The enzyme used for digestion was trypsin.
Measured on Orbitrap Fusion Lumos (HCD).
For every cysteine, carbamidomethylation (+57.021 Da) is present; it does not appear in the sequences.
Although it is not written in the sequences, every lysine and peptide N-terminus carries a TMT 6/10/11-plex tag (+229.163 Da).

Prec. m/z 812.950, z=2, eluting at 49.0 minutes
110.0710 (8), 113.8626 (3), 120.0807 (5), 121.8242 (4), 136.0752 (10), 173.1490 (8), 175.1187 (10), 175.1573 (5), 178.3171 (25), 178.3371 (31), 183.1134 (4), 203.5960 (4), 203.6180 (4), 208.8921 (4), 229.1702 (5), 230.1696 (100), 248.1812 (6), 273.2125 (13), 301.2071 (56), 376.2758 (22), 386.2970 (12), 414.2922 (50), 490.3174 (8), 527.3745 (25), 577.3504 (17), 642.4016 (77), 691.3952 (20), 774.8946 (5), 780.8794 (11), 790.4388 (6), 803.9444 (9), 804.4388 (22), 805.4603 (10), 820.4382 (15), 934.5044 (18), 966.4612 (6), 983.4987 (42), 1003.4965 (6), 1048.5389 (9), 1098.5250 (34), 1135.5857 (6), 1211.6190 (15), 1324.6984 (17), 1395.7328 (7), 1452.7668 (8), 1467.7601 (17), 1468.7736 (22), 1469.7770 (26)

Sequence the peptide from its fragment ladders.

With a charge of 2+, the precursor at m/z 812.950 amounts to 1623.885 Da as a neutral molecule.

y ions read from the C-terminal end; the starting point is water plus a proton (19.018):
y1 376.2758: +357.2580 = K(+229.16)
y2 490.3174: +114.0416 = N
y3 577.3504: +87.0330 = S
y4 691.3952: +114.0448 = N
y5 820.4382: +129.0430 = E
y6 983.4987: +163.0605 = Y
y7 1098.5250: +115.0263 = D
y8 1211.6190: +113.0940 = L/I
y9 1324.6984: +113.0794 = L/I
Mass difference, last y ion to MH+: 300.19 = A with the terminal +229.16

The b ladder begins at 1.007 (a proton) and is read from the N-terminus:
b1 301.2071: +300.1998 = A with the terminal +229.16
b2 414.2922: +113.0851 = L/I
b3 527.3745: +113.0823 = L/I
b4 642.4016: +115.0271 = D
b5 805.4603: +163.0587 = Y
b6 934.5044: +129.0441 = E
b7 1048.5389: +114.0345 = N
b8 1135.5857: +87.0468 = S
Gap between the last b ion and the whole peptide (MH+, less water): 471.30 = tentatively K(+229.16) + N, order unknown

ALIDYENSNK is the matched peptide, and its calculated mass is 1623.887 Da. Caveat: nothing in these steps tells L from I.

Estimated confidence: secure, 99%
Identified fragments: Imm-Y 136.0752 | tag ion 230.1696 | a1 273.2125 | b1 301.2071 | y1 376.2758 | a2 386.2970 | b2 414.2922 | y2 490.3174 | b3 527.3745 | y3 577.3504 | b4 642.4016 | y4 691.3952 | precursor-H2O²⁺ 803.9444 | precursor-NH3²⁺ 804.4388 | b5 805.4603 | y5 820.4382 | b6 934.5044 | y6-NH3 966.4612 | y6 983.4987 | b7 1048.5389 | y7 1098.5250 | b8 1135.5857 | y8 1211.6190 | y9 1324.6984